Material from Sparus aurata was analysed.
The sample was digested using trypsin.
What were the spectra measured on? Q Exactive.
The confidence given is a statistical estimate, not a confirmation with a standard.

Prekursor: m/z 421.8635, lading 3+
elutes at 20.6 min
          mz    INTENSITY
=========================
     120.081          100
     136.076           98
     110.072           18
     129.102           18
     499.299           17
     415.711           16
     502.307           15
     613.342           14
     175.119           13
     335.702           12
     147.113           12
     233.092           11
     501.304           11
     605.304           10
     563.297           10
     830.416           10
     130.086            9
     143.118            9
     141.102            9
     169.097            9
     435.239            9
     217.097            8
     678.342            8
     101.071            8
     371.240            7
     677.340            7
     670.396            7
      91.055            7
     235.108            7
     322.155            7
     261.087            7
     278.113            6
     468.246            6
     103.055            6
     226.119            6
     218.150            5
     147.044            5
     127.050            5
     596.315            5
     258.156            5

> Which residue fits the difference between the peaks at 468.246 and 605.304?
Gap of 137.058 observed, consistent with residue mass 137.059 for histidine (H).

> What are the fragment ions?
y1 +K at 147.11; y2 +A at 218.15; y4 +SY at 468.25; y5 +H at 605.30; y7 +PQ at 830.42; y7 2+ at 415.71; y1-H2O at 129.10; y1-NH3 at 130.09; a2 at 235.11; PQ internal at 226.12; immonium Q at 101.07; immonium H at 110.07; immonium F at 120.08; immonium Y at 136.08

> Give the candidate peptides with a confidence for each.
FDGNPQHSYAK - 99%

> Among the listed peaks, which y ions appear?
y1, y2, y4, y5 and y7.

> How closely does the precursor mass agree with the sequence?
+0.5 ppm, based on a calculated m/z of 421.8633.

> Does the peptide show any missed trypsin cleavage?
Missed sites: 0.